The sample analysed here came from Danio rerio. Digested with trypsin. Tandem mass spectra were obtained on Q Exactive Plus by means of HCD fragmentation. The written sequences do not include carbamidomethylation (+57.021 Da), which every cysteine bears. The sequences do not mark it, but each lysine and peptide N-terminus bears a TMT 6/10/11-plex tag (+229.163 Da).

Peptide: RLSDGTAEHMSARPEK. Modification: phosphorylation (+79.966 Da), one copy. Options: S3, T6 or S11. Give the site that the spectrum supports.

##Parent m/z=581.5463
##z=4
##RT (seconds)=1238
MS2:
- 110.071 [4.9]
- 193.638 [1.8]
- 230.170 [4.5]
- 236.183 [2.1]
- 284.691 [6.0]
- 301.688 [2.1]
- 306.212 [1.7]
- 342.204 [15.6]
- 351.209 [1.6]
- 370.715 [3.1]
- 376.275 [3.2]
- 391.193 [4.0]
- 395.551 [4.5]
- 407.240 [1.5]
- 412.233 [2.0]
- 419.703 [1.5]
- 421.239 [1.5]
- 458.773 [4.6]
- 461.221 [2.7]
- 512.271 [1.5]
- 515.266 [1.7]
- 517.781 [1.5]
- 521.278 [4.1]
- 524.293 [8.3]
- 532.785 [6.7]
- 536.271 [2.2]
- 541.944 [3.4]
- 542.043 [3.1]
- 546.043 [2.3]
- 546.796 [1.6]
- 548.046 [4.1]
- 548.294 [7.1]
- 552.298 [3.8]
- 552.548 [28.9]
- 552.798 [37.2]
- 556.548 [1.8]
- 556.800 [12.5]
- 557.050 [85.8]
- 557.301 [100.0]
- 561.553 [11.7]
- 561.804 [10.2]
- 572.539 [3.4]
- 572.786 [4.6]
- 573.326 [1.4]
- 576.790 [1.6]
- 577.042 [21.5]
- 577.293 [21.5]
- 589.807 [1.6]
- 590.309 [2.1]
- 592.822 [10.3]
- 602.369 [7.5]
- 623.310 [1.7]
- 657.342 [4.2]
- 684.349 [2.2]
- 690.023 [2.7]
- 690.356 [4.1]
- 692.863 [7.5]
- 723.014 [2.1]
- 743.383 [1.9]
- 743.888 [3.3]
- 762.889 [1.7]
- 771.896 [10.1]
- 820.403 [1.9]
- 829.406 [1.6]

Looking at b4++ at 391.193, y11++ at 743.383 and y12++ at 771.896, the match is with S3, not with T6. Putting the modification on S3 matches y7++ at 524.293, y8++ at 592.822 and y12++ at 771.896; putting it on S11 does not. The modification is on S3: RLS[Phospho]DGTAEHMSARPEK.

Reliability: high
Peak labels:
  376.275 y1
  602.369 y3
  301.688 y3++
  458.773 y6++
  524.293 y7++
  592.822 y8++
  395.551 y8+++
  657.342 y9++
  692.863 y10++
  743.383 y11++
  771.896 y12++
  829.406 y13++
  193.638 b1++
  391.193 b4++
  419.703 b5++
  684.349 y10-NH3++
  762.889 y12-H2O++
  284.691 b3-H3PO4++
  342.204 b4-H3PO4++
  370.715 b5-H3PO4++
  421.239 b6-H3PO4++
  461.221 b6-H2O++
  521.278 b8-H3PO4++
  589.807 b9-H3PO4++
  557.050 prec-H3PO4++++
  577.042 prec-H2O++++
  577.293 prec-NH3++++
  110.071 H immonium
  230.170 whole tag
  557.301 prec-H3PO4++++ M+1
  590.309 b9-H3PO4++ M+1
  743.888 y11++ M+1